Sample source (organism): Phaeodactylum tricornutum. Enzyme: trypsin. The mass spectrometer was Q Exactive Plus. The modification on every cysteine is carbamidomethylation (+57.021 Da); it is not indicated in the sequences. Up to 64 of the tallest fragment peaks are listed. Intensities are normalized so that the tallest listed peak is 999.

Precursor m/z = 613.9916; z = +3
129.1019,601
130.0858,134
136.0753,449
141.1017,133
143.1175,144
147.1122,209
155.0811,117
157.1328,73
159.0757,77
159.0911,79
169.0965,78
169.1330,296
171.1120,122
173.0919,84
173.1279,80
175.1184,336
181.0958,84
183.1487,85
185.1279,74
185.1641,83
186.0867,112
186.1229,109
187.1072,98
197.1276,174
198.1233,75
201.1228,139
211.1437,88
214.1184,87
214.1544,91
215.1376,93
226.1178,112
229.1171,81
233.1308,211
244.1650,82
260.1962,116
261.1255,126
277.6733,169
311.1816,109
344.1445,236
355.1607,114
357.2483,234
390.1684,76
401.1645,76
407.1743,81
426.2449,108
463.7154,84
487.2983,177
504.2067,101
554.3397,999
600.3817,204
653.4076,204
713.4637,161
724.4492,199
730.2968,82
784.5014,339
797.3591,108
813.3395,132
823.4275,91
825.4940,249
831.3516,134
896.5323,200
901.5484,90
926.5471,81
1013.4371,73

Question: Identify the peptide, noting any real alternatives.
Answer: M[+15.9949]LENPETLATAVPGRPK
Confidence in the match: 99%

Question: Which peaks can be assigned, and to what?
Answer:
mz,ion
129.1019,y1-H2O
130.0858,y1-NH3
147.1122,y1
197.1276,b2-CH4SO
233.1308,a2
244.1650,y2
261.1255,b2
277.6733,y5 2+
311.1816,internal PGR
390.1684,b3
504.2067,b4
554.3397,y5
653.4076,y6
724.4492,y7
730.2968,b6
813.3395,b7-H2O
825.4940,y8
831.3516,b7
896.5323,y9

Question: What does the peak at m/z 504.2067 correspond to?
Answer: The ion b4 accounts for m/z 504.2067: the first 4 residues (MLEN), charge 1+.